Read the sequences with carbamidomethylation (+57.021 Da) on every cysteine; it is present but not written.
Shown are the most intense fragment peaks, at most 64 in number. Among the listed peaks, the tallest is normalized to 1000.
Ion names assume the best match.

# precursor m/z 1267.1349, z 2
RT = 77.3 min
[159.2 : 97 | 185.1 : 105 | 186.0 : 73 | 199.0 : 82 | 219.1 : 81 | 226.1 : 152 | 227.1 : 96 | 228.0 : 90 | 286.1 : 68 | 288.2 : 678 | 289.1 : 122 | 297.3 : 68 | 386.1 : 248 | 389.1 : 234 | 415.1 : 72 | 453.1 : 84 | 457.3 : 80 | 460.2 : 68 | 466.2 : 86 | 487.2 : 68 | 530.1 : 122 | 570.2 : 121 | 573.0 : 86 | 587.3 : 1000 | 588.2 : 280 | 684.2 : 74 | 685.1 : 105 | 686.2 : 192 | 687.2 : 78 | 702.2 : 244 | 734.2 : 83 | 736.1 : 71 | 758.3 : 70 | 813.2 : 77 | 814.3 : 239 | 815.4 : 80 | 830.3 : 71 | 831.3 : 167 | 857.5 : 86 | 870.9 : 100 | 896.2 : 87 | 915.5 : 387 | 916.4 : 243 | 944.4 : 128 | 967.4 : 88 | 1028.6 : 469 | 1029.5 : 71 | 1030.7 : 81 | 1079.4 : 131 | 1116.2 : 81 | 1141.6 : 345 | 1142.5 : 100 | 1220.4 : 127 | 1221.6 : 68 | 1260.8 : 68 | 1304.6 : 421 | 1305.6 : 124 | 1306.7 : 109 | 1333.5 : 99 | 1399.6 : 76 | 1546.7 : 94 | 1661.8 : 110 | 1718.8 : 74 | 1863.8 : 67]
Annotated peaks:
587.3  y5
288.2  y2
1028.6  y10
1304.6  y12
915.5  y9
1141.6  y11
588.2  y5 isotope
386.1  y3-NH3
916.4  y9 isotope
814.3  y8
831.3  y15++
1305.6  y12 isotope
570.2  y5-NH3
1661.8  y15
185.1  b2
1142.5  y11 isotope
1546.7  y14
1718.8  y16
1029.5  y10 isotope
286.1  b3
Ranking: {"ALTPQCGSGDELYIITGAVPSDLR": "very strong"}
Modifications: only the fixed ones
Elemental formula: C109H177N29O38S
Calculated mass: 2532.2530 Da
Share of listed intensity explained: 55%
Bond coverage: 12 of 23
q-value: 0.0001
Order not shown by the fragments: A1-L2, P4-S8, E11-L12, G17-V19, P20-D22, L23-R24

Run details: Proteolysis was carried out with trypsin. Which fragmentation method? HCD. Fragment tolerance: 0.5 m/z.